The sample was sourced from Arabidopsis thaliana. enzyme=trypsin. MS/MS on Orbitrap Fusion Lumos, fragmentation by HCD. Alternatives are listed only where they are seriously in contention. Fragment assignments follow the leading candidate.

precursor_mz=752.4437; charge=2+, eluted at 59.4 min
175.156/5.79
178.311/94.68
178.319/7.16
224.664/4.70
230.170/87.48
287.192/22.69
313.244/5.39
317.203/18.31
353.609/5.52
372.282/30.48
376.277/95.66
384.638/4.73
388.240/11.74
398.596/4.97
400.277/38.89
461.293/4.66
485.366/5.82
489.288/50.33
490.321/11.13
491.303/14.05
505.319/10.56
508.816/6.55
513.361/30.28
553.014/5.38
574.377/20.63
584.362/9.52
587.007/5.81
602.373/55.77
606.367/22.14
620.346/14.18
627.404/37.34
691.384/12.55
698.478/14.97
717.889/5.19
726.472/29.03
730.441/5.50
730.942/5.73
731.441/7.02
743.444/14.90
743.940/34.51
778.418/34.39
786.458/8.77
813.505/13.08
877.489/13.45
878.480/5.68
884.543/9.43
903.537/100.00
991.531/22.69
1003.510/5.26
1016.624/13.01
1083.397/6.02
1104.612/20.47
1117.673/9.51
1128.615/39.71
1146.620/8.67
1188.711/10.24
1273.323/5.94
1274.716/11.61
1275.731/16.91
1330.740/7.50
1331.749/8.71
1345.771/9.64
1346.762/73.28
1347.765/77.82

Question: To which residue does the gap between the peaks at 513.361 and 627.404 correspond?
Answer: The spacing comes out at 114.043. That corresponds to asparagine (N), residue mass 114.043.

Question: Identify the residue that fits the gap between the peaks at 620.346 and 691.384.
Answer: With a residue mass of 71.037, alanine (A) matches the gap of 71.038.

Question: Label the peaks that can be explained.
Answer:
376.277 y(1)
491.303 y(2)
620.346 y(3)
691.384 y(4)
778.418 y(5)
877.489 y(6)
991.531 y(7)
1104.612 y(8)
287.192 b(1)
400.277 b(2)
513.361 b(3)
627.404 b(4)
726.472 b(5)
813.505 b(6)
884.543 b(7)
1128.615 b(9)
372.282 a(2)
485.366 a(3)
698.478 a(5)
743.444 precursor-H2O++
230.170 cleaved tag

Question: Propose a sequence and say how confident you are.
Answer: [TMT6plex]-GILNVSAEDK[TMT6plex]
Confidence in the match: very strong, 99%

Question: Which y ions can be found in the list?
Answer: y1, y2, y3, y4, y5, y6, y7 and y8.